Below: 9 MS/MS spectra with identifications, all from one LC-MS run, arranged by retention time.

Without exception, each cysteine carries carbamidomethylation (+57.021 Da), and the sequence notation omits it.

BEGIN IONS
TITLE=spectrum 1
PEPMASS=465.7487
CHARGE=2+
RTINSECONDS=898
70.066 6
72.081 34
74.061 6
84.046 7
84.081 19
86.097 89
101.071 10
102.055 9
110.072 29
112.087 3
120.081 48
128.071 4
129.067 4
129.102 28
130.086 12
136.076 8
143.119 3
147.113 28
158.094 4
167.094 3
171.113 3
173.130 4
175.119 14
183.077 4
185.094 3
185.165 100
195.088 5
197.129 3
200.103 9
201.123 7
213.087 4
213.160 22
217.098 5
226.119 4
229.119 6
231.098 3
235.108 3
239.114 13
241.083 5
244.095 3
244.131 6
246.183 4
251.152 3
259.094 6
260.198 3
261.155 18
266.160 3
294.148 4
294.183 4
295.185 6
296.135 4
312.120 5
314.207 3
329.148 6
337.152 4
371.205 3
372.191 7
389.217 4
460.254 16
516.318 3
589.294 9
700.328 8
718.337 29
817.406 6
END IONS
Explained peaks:
y1 147.113
y2 261.155
y3 389.217
y4 460.254
y5 589.294
y6 718.337
y7 817.406
b2 213.160
y1-H2O 129.102
y1-NH3 130.086
y2-NH3 244.131
y3-H2O 371.205
y3-NH3 372.191
y6-H2O 700.328
a2 185.165
a3 314.207
int AQ 200.103
int VE-CO 201.123
int VE 229.119
int EE-CO 231.098
int EE-H2O 241.083
int EE 259.094
int EAQ 329.148
immonium V 72.081
immonium E-H2O 84.046
immonium K-NH3 84.081
immonium L/I 86.097
immonium Q 101.071
immonium E 102.055
Peptide matches: {"LVEEAQNK": "99%"}
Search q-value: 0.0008
Neutral mass: 929.483 Da

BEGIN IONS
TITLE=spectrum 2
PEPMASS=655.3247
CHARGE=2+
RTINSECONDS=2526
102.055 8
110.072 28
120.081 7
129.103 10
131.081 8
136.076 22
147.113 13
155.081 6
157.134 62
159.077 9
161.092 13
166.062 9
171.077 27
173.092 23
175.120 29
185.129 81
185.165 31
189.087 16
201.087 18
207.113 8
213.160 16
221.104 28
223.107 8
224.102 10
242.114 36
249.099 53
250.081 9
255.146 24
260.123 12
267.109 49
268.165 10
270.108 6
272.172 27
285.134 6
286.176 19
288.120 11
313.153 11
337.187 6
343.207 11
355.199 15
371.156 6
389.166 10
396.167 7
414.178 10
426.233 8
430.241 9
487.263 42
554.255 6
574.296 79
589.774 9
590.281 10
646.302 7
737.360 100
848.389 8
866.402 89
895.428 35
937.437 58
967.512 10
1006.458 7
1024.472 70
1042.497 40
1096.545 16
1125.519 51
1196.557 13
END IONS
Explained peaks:
y1 175.120
y2 272.172
y3 343.207
y4 430.241
y5 487.263
y6 574.296
y7 737.360
y8 866.402
y9 937.437
y10 1024.472
y11 1125.519
y12 1196.557
b2 185.129
b3 286.176
y2-NH3 255.146
y8-H2O 848.389
y10-H2O 1006.458
y11-H2O++ 554.255
y12-H2O++ 589.774
b3-H2O 268.165
b4-H2O 355.199
b5-H2O 426.233
a2 157.134
int SA-CO 131.081
int AT-H2O 155.081
int SA 159.077
int TS-CO 161.092
int TS-H2O 171.077
int AT 173.092
int TS 189.087
int AE 201.087
int ATS-H2O 242.114
int ATS 260.123
int SAE-H2O 270.108
int SAE 288.120
int GSAP 313.153
int TSAE 389.166
immonium E 102.055
immonium Y 136.076
y12-H2O++ isotope 590.281
Peptide matches: {"LATSAEYSGSAPR": "99%"}
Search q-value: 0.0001
Neutral mass: 1308.635 Da

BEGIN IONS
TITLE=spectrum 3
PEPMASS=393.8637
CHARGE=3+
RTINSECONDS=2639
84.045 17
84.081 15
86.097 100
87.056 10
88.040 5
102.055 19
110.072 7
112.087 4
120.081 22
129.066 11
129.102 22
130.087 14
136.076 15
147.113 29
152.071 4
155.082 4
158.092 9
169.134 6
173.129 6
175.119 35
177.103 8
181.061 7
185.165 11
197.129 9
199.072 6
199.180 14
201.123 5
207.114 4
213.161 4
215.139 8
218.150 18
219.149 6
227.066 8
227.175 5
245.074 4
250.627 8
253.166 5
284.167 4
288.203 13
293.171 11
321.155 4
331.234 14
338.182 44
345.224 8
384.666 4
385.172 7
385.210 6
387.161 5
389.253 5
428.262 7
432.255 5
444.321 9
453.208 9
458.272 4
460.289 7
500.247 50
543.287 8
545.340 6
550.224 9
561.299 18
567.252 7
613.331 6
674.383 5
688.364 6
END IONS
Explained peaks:
y1 175.119
y2 338.182
y3 453.208
y4 567.252
b4 500.247
b4++ 250.627
b5 613.331
y1-NH3 158.092
y2-NH3 321.155
y4-NH3 550.224
b2-NH3 253.166
int RDD 387.161
immonium L/I 86.097
immonium N 87.056
immonium D 88.040
immonium R-NH3 112.087
immonium Y 136.076
Peptide matches: {"LRDDLNDYR": "99%"}
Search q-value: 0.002
Neutral mass: 1178.569 Da

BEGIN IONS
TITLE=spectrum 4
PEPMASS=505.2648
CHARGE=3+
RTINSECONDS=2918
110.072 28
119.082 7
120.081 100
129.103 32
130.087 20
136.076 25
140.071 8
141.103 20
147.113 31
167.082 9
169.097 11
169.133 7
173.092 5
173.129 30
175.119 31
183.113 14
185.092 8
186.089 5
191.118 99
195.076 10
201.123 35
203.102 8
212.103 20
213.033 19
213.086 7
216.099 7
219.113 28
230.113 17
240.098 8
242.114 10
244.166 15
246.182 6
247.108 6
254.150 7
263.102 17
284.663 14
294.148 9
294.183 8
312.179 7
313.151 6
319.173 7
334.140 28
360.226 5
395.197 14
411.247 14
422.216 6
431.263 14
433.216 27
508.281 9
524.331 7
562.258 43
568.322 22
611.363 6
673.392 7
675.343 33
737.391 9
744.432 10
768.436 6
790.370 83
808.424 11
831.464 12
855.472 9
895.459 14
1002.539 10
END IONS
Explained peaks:
y1 147.113
y2 246.182
y3 360.226
y4 431.263
y5 568.322
y5++ 284.663
y7 768.436
y8 855.472
y9 1002.539
b2 169.097
y1-H2O 129.103
y1-NH3 130.087
a2 141.103
int PNT 313.151
int VHAN 422.216
immonium H 110.072
immonium F 120.081
Peptide matches: {"APNTQFSTVHANVK": "99%"}
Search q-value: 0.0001
Neutral mass: 1512.773 Da
Probable co-eluting peptide: AFDIENGSR, 2+, precursor 504.74. Ions: y1 175.119, b2 219.113, y3 319.173, b3 334.140, y4 433.216, y5 562.258, y6 675.343, y7 790.370

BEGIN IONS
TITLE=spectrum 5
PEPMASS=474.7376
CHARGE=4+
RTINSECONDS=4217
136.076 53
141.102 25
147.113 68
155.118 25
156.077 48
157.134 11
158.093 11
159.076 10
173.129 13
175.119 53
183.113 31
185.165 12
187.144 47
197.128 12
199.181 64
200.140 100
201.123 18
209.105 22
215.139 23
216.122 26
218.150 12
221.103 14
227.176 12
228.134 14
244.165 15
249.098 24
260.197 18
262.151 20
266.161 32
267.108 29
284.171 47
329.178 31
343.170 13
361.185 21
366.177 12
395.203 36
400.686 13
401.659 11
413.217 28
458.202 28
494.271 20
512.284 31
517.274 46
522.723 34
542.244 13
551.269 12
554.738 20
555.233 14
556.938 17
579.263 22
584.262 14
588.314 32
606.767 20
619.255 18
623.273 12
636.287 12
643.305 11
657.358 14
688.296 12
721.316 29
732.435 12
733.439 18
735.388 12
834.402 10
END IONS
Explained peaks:
y1 147.113
y2 284.171
y3 413.217
y4 512.284
y13+++ 556.938
b2 228.134
b8+++ 343.170
b10++ 636.287
y2-H2O 266.161
y3-H2O 395.203
y4-H2O 494.271
a2 200.140
int VEH 366.177
immonium Y 136.076
Peptide matches: {"NILDRYHDDELVEHK": "99%"}
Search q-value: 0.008
Neutral mass: 1894.921 Da

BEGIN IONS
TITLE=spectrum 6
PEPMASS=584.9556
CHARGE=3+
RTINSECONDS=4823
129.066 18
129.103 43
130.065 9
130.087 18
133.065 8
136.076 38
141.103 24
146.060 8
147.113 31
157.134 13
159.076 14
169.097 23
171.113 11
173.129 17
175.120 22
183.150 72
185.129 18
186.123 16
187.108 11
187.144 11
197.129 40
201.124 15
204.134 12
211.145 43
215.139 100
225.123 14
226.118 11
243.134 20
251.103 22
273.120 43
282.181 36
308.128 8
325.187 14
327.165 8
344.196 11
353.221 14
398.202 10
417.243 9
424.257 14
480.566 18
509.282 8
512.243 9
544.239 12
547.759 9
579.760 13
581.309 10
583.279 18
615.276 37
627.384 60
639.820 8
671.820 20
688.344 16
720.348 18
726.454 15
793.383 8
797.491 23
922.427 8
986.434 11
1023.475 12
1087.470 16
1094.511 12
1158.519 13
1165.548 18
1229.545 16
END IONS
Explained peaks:
y1 147.113
y4 581.309
y7 986.434
y8 1087.470
y8++ 544.239
y9 1158.519
y9++ 579.760
y10 1229.545
y10++ 615.276
y11++ 671.820
y12++ 720.348
y12+++ 480.566
b2 243.134
y1-H2O 129.103
y1-NH3 130.087
y6-CH4SO 793.383
y7-CH4SO 922.427
y8-CH4SO 1023.475
y8-CH4SO++ 512.243
y9-CH4SO 1094.511
y9-CH4SO++ 547.759
y10-CH4SO 1165.548
y10-CH4SO++ 583.279
y11-CH4SO++ 639.820
y12-CH4SO++ 688.344
b2-H2O 225.123
a2 215.139
int IAP 282.181
int APLA 353.221
immonium Y 136.076
Peptide matches: {"EIAPLAATEEM(ox)YRDK": "99%"}
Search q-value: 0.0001
Neutral mass: 1751.845 Da

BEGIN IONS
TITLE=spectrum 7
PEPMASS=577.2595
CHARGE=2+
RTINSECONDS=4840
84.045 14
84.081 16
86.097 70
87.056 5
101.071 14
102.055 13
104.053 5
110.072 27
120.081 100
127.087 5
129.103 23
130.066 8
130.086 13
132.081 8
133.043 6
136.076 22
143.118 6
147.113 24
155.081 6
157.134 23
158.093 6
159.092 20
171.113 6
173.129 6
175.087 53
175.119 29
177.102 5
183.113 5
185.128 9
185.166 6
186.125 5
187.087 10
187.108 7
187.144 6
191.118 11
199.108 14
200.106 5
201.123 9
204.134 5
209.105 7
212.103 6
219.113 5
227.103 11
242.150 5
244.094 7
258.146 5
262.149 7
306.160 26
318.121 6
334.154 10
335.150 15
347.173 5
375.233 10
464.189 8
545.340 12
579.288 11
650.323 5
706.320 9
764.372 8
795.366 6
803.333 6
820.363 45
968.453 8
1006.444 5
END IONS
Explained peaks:
y1 175.119
y2 335.150
y3 464.189
y5 706.320
y6 820.363
y7 1006.444
b2 334.154
y1-NH3 158.093
y2-NH3 318.121
y6-NH3 803.333
a2 306.160
int NE 244.094
immonium E-H2O 84.045
immonium L/I 86.097
immonium N 87.056
immonium E 102.055
immonium F 120.081
immonium C(cam) 133.043
immonium W 159.092
Peptide matches: {"FWNEIECR": "99%"}
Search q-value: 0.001
Neutral mass: 1152.504 Da

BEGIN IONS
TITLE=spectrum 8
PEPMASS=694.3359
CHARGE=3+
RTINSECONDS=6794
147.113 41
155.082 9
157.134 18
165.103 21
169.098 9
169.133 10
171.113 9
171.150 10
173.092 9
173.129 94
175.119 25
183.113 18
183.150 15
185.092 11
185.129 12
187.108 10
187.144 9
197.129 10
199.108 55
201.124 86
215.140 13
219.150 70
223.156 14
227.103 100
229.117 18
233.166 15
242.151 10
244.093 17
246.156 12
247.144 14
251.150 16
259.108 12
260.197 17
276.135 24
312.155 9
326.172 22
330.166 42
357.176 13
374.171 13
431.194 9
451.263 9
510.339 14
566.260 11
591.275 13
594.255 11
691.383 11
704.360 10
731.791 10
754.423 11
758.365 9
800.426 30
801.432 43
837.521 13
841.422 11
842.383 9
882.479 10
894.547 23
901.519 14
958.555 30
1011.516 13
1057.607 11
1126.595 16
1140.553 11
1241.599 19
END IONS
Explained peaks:
y1 147.113
y2 260.197
y3++ 187.144
y4 510.339
y8 1011.516
y9 1140.553
y10 1241.599
b2 247.144
a2 219.150
Peptide matches: {"FVPEFGYTEEQEDHIIK": "99%"}
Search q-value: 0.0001
Neutral mass: 2079.986 Da

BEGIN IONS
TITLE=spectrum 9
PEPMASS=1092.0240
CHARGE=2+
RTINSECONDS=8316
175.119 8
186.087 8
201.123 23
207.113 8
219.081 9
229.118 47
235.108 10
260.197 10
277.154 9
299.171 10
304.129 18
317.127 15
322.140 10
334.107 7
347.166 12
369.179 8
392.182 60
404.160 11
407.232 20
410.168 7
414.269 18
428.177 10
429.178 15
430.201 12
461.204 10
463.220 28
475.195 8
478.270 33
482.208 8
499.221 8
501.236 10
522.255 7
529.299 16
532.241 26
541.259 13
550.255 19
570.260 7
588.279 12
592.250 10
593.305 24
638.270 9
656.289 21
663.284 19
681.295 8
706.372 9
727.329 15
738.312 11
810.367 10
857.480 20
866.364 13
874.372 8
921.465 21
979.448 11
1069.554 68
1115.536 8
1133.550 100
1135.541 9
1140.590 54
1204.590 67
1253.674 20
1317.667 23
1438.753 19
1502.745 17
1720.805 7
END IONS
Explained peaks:
y2 260.197
y3 407.232
y4 478.270
y5 593.305
y6 706.372
y8 921.465
y10 1133.550
y11 1204.590
y12 1317.667
y14 1502.745
y16 1720.805
b2 229.118
b3 392.182
b4 463.220
b5 550.255
b6 681.295
b7 738.312
b8 866.364
b9 979.448
y4-CH4SO 414.269
y5-CH4SO 529.299
y10-CH4SO 1069.554
y10-H2O 1115.536
y11-CH4SO 1140.590
y12-CH4SO 1253.674
y14-CH4SO 1438.753
b5-H2O 532.241
b6-H2O 663.284
a2 201.123
a5 522.255
int GQ 186.087
int YA-CO 207.113
int SM 219.081
int YA 235.108
int LY 277.154
int GQI 299.171
int YAS-H2O 304.129
int MGQ 317.127
int YAS 322.140
int DAM(ox) 334.107
int SMGQ 404.160
int PDSQ 428.177
int PDSQI 541.259
int PDSQID 656.289
Peptide matches: {"DLYASMGQIAPDSQIDAM(ox)IK": "99%"}
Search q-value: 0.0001
Neutral mass: 2182.033 Da

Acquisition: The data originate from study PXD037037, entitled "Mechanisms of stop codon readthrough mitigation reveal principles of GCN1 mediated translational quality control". The study covers Caenorhabditis elegans and Homo sapiens. The enzyme used for digestion was trypsin. Spectra from Q Exactive HF, fragmentation method HCD.